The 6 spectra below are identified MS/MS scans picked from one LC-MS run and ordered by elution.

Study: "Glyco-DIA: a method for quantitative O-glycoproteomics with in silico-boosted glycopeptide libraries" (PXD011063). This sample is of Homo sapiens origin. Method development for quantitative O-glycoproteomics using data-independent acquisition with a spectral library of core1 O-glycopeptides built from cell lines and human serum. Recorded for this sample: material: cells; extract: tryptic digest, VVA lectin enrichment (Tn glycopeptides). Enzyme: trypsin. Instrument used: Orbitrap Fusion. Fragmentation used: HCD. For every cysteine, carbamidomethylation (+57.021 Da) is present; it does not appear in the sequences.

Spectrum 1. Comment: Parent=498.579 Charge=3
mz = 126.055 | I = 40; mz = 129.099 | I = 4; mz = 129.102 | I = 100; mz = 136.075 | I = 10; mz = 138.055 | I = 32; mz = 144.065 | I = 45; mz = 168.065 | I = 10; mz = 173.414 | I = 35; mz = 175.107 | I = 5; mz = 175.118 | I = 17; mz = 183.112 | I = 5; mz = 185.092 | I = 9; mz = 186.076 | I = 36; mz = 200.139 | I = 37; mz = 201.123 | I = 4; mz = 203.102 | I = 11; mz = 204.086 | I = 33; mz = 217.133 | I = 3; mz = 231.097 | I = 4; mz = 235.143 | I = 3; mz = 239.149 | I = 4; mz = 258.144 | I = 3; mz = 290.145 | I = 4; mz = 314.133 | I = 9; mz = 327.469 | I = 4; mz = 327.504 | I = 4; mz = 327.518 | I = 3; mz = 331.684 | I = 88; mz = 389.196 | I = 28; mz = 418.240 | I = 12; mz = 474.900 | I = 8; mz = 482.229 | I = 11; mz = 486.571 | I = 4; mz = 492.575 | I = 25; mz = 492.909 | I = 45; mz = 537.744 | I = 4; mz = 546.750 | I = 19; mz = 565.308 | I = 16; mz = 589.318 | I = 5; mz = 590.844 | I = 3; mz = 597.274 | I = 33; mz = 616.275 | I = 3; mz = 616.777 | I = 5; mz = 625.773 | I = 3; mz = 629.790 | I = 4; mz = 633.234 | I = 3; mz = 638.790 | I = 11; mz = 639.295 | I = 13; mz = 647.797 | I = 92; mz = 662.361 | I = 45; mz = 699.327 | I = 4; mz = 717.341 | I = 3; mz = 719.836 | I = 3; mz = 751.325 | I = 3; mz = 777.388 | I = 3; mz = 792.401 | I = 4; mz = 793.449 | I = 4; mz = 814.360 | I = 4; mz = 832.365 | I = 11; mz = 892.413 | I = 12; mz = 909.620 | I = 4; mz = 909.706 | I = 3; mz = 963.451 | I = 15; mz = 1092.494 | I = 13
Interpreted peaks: 175.118: y1 +R, 290.145: y2 +D, 418.240: y3 +K, 565.308: y4 +F, 662.361: y5 +P, 331.684: y5²⁺, 777.388: y6 +D, 389.196: y6²⁺, 892.413: y7 +D, 963.451: y8 +A, 482.229: y8²⁺, 1092.494: y9 +E, 546.750: y9²⁺, 597.274: y10²⁺ +T, 647.797: y11²⁺ +T, 474.900: y12³⁺ +K, 200.139: b2 +AK, 717.341: b7, 832.365: b8 +D, 537.744: y9-H2O²⁺, 638.790: y11-H2O²⁺, 183.112: b2-NH3, 699.327: b7-H2O, 814.360: b8-H2O, 492.575: precursor-H2O³⁺, 175.107: int(TT-CO), 185.092: int(TT-H2O), 203.102: int(TT), 231.097: int(TE), 492.909: precursor-H2O³⁺ isotope, 639.295: y11-H2O²⁺ isotope
Leading candidate: AKTTEADDPFKDR (firm)
Cleavages seen: 12 of 12; Observed mass: 1492.715 Da

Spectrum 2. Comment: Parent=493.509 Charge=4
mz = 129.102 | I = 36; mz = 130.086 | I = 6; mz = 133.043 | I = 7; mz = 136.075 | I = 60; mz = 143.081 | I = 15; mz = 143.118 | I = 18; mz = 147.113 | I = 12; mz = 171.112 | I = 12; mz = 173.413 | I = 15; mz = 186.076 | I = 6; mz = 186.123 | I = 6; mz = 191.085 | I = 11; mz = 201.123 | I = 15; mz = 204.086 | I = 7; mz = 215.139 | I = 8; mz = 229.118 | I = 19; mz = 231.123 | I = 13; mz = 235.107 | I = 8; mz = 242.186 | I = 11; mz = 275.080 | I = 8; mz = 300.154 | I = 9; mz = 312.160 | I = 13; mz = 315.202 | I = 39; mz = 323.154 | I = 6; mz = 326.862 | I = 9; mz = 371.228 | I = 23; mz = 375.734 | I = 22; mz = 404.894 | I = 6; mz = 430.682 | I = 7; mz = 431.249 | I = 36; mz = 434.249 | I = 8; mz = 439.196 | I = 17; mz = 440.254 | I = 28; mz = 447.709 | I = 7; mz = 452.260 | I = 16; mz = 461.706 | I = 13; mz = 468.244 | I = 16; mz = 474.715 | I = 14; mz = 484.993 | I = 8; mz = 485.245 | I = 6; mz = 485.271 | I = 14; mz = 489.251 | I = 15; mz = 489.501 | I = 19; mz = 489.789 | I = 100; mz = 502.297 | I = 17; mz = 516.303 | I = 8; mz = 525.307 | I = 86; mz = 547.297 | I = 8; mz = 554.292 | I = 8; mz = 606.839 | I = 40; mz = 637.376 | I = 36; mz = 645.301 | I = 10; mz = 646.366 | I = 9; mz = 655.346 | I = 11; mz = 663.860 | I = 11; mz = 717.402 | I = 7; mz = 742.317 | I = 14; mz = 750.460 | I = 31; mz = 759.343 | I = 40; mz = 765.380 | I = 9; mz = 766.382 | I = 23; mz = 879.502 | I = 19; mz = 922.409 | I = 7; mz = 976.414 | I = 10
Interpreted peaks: 147.113: y1 +K, 315.202: y3 +PA, 452.260: y4 +H, 637.376: y6 +GK, 750.460: y7 +L, 375.734: y7²⁺, 879.502: y8 +E, 440.254: y8²⁺, 489.789: y9²⁺ +V, 326.862: y9³⁺, 525.307: y10²⁺ +A, 606.839: y11²⁺ +Y, 404.894: y11³⁺, 663.860: y12²⁺ +N, 242.186: b2 +KL, 371.228: b3 +E, 485.271: b4 +N, 645.301: b5 +C, 323.154: b5²⁺, 759.343: b6 +N, 922.409: b7 +Y, 461.706: b7²⁺, 129.102: y1-H2O, 130.086: y1-NH3, 201.123: y2-NH3, 434.249: y4-H2O, 431.249: y8-H2O²⁺, 516.303: y10-H2O²⁺, 655.346: y12-NH3²⁺, 468.244: b4-NH3, 742.317: b6-NH3, 976.414: b8-NH3, 489.251: precursor-NH3⁴⁺, 143.118: int(AV-CO), 171.112: int(AV), 186.123: int(GK), 229.118: int(VE), 235.107: int(YA), 275.080: int(NC), 300.154: int(AVE), 133.043: imm C(cam), 136.075: imm Y, 489.501: precursor-NH3⁴⁺ isotope
Leading candidate: KLENCNYAVELGKHPAK (firm)
Cleavages seen: 13 of 16; Observed mass: 1970.007 Da

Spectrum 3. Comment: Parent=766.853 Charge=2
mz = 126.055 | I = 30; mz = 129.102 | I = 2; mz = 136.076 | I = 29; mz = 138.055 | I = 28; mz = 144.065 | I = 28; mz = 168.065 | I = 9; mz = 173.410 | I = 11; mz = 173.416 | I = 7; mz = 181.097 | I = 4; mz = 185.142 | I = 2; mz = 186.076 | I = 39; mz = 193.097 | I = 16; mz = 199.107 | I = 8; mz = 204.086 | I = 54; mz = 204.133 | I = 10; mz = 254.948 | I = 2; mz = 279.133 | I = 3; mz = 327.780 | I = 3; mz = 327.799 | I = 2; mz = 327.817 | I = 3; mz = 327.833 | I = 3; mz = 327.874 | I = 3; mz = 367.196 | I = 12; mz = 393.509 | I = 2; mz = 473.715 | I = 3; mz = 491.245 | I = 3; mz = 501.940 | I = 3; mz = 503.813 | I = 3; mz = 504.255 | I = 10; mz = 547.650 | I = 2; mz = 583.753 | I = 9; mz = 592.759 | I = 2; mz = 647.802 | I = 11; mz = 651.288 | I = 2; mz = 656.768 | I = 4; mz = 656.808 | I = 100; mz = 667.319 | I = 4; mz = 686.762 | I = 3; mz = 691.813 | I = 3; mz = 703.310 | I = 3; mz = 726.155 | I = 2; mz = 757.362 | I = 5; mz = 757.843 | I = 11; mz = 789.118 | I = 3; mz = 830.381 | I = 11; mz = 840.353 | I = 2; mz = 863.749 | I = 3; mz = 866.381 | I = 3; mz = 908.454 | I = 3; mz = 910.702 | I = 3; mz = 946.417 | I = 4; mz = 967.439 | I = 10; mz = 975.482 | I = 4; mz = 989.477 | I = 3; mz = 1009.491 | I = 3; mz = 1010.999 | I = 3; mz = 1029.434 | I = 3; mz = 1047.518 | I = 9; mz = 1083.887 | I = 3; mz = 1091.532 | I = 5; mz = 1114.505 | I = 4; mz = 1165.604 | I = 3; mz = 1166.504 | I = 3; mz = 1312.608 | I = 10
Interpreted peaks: 204.133: y2 +GK, 367.196: y3 +Y, 504.255: y4 +H, 667.319: y5 +Y, 830.381: y6 +Y, 967.439: y7 +H, 1114.505: y8 +F, 1312.608: y10 +PT, 656.808: y10²⁺, 866.381: b7, 1029.434: b8 +Y, 1166.504: b9 +H, 583.753: b9²⁺, 129.102: y1-H2O, 647.802: y10-H2O²⁺, 193.097: a2, 757.843: precursor-H2O²⁺, 181.097: int(PT-H2O), 199.107: int(PT), 136.076: imm Y
Leading candidate: GYPTFHYYHYGK (firm)
Cleavages seen: 8 of 11; Observed mass: 1531.691 Da

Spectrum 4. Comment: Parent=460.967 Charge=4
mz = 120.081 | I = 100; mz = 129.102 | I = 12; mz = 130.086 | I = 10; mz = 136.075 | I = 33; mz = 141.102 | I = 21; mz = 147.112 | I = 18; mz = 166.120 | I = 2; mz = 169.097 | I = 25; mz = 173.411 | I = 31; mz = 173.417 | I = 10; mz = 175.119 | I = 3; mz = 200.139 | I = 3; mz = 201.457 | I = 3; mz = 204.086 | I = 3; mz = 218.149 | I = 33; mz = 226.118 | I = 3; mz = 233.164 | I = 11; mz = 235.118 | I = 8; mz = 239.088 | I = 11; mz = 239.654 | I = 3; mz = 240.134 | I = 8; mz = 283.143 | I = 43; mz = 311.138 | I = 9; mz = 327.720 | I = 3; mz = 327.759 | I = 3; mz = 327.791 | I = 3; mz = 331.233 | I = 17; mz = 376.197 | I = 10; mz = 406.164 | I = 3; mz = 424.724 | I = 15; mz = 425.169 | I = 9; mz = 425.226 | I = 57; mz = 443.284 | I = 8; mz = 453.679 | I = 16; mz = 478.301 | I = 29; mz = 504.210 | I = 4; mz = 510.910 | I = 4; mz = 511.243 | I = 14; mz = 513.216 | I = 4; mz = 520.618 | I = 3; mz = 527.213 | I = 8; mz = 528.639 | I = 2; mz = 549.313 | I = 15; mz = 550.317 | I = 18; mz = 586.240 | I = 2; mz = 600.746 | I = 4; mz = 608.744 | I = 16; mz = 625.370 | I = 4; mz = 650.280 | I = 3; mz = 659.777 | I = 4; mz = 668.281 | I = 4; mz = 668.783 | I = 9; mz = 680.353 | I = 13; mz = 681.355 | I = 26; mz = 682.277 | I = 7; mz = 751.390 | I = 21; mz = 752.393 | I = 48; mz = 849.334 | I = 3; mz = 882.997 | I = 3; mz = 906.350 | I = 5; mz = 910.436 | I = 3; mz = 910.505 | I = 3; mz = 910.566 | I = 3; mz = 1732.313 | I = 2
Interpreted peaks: 147.112: y1 +K, 218.149: y2 +A, 331.233: y3 +I, 166.120: y3²⁺, 478.301: y4 +F, 239.654: y4²⁺, 625.370: y5 +F, 510.910: y13³⁺, 311.138: b2 +FY, 608.744: b10²⁺, 406.164: b10³⁺, 682.277: b11²⁺ +F, 504.210: b12³⁺ +F, 129.102: y1-H2O, 130.086: y1-NH3, 200.139: y2-H2O, 283.143: a2, 235.118: int(PH), 120.081: imm F, 136.075: imm Y
Leading candidate: FYPHTHNM[+15.9949]DGFFIAK (good)
Cleavages seen: 6 of 14; Observed mass: 1839.839 Da
Likely co-fragmented peptide: APAMFNIR (2+), giving 169.097: b2, 175.119: y1, 240.134: b3, 549.313: y4, 680.353: y5, 751.390: y6

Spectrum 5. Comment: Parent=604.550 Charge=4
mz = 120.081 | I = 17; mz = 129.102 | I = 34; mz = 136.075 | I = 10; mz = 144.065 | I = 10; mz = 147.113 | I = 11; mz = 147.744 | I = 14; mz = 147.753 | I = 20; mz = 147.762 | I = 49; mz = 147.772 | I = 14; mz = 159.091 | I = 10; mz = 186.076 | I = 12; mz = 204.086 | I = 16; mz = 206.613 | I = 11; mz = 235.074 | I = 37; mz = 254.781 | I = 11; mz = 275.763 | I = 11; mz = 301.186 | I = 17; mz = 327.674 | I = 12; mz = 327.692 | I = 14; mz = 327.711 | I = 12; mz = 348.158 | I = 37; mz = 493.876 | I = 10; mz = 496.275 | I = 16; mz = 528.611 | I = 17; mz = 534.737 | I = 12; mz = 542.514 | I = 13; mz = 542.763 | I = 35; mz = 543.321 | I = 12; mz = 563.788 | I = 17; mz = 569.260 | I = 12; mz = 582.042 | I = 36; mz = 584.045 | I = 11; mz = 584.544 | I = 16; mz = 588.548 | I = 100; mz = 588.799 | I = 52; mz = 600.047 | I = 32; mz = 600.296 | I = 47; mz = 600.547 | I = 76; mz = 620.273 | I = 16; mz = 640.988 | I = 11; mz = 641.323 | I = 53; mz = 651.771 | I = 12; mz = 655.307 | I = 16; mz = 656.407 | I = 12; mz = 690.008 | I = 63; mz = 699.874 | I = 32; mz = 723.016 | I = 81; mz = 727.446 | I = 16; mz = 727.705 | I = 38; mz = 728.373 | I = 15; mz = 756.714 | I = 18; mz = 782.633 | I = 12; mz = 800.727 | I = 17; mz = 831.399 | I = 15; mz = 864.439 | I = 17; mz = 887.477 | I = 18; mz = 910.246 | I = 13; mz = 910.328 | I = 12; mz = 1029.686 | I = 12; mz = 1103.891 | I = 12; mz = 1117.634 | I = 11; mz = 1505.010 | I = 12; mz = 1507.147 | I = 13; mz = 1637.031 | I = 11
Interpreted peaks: 147.113: y1 +K, 301.186: y3 +PG, 543.321: y5 +KN, 656.407: y6 +L, 727.446: y7 +A, 887.477: y8 +C, 640.988: y19³⁺, 690.008: y20³⁺ +F, 727.705: y21³⁺ +I, 756.714: y22³⁺ +S, 235.074: b2 +M[+15.9949]S, 348.158: b3 +I, 651.771: b13²⁺, 129.102: y1-H2O, 588.548: precursor-CH4SO⁴⁺, 600.047: precursor-H2O⁴⁺, 600.296: precursor-NH3⁴⁺, 120.081: imm F, 588.799: precursor-CH4SO⁴⁺ isotope, 600.547: precursor-NH3⁴⁺ isotope
Leading candidate: M[+15.9949]SIFGHSM[+15.9949]GGHGALICALKNPGK (firm)
Cleavages seen: 11 of 22; Observed mass: 2414.171 Da

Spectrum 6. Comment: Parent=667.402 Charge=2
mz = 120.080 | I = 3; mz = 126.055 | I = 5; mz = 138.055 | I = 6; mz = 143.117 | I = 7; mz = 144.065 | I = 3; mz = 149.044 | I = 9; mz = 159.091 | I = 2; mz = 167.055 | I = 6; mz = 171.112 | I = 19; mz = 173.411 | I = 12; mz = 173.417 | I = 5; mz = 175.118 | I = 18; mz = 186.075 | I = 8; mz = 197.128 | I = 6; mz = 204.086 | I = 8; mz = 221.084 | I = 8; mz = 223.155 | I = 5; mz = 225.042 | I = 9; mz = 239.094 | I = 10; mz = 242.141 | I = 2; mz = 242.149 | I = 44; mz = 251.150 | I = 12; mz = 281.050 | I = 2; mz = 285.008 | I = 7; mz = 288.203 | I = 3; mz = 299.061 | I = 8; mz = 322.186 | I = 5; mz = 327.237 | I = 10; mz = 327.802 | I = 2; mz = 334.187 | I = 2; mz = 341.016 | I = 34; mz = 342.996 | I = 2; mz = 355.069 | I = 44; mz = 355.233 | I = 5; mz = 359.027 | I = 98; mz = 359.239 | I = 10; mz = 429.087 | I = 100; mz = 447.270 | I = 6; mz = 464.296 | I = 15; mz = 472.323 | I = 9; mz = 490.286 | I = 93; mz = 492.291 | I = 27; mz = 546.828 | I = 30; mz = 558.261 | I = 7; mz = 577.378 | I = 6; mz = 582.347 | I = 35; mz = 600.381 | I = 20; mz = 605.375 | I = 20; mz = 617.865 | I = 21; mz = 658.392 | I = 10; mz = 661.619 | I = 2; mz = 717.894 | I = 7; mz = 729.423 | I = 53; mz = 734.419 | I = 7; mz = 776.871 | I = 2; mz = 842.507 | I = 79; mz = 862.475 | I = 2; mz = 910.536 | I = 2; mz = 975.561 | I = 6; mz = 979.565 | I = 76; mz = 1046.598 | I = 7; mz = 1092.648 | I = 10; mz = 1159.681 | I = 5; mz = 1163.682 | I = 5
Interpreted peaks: 175.118: y1 +R, 288.203: y2 +L, 359.239: y3 +A, 472.323: y4 +L, 617.865: y11²⁺, 197.128: b2 +VP, 862.475: b8, 975.561: b9 +L, 1046.598: b10 +A, 1159.681: b11 +L, 658.392: precursor-H2O²⁺
Leading candidate: VPETHKAVLALR (good)
Cleavages seen: 6 of 11; Observed mass: 1332.789 Da